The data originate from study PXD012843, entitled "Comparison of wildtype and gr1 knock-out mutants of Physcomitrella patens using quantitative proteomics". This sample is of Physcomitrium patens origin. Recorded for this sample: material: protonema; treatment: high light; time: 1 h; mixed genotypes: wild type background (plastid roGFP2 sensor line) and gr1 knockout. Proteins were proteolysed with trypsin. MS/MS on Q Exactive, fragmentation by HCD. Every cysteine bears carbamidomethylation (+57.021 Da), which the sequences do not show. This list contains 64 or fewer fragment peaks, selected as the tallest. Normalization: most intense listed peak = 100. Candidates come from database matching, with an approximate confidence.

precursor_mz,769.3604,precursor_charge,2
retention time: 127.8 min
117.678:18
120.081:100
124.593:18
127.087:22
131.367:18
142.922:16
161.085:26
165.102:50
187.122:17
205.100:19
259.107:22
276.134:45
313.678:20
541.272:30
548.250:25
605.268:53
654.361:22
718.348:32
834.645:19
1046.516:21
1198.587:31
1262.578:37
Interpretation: FQGCDVLLGPEM(+15.99)R, 0.90
Chemical formula: C65H104N18O21S2
Monoisotopic mass: 1536.7065 Da
Bond coverage: 4 of 12
Precursor neutral mass: 1536.706 Da
Interpreted peaks: immonium F 120.081 | b2-NH3 259.107 | b2 276.134 | y5-CH4SO 541.272 | y4 548.250 | y5 605.268 | y6 718.348 | y11-CH4SO 1198.587 | y11 1262.578